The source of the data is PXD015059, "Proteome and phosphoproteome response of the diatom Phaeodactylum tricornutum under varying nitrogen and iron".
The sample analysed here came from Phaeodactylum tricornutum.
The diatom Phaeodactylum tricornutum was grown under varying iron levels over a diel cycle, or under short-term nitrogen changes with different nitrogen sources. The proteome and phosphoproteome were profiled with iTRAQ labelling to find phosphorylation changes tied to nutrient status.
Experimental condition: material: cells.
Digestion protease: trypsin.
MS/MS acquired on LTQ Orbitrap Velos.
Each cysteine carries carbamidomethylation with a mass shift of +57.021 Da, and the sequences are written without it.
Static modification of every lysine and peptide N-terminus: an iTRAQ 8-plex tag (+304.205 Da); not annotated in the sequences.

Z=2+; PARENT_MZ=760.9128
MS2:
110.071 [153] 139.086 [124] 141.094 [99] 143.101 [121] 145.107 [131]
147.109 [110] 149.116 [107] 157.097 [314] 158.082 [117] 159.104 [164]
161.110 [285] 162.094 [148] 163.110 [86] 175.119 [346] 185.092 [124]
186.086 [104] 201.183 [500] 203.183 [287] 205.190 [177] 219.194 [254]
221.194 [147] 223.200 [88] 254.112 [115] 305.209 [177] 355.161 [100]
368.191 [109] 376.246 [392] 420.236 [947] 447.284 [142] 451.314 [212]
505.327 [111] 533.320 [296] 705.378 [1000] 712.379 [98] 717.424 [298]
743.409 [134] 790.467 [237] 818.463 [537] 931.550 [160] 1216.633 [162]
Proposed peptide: AYLHEESIVR
Reliability: 50%
Observed mass: 1519.811 Da
Ions assigned:
ion	m/z
y1 +R	175.119
b1 +A	376.246
imm(H)	110.071